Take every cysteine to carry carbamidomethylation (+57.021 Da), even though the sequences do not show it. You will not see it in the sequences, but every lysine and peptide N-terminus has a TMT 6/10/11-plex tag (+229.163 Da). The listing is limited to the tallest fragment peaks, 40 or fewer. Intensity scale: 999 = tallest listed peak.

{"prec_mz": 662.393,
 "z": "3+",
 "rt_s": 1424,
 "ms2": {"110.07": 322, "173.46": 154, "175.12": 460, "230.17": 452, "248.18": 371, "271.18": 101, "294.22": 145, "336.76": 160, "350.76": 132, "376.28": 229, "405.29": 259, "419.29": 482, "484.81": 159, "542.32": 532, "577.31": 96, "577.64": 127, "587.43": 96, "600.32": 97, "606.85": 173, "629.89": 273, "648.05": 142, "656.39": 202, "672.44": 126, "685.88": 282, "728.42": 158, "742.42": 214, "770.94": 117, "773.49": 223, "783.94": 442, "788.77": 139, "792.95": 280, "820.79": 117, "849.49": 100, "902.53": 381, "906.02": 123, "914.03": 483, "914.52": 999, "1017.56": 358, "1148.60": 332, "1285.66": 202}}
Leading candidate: KIHMDETGLTILR - 99%
Elemental formula: C82[13C]8H155N21[15N]2O24S | Explained intensity: 60% | Protein match: Protein unc-13 homolog B (UNC13B, O14795) | Neutral mass: 1984.157 Da
Fragment matches: y1 (175.12), y6 (672.44), y7 (773.49), y8 (902.53), y9 (1017.56), y10 (1148.60), y11 (1285.66), b1 (587.43), b1++ (294.22), b2++ (350.76), b3++ (419.29), b4++ (484.81), b5++ (542.32), b6++ (606.85), b8++ (685.88), b9++ (742.42), b10++ (792.95), b11++ (849.49), y2-NH3 (271.18), b10-H2O++ (783.94), parent-H2O+++ (656.39), immonium H (110.07), cleaved tag (230.17)

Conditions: Sampled organism(s): Homo sapiens. Digested with trypsin. The fragmentation method was HCD, and the measurements were made on Orbitrap Fusion.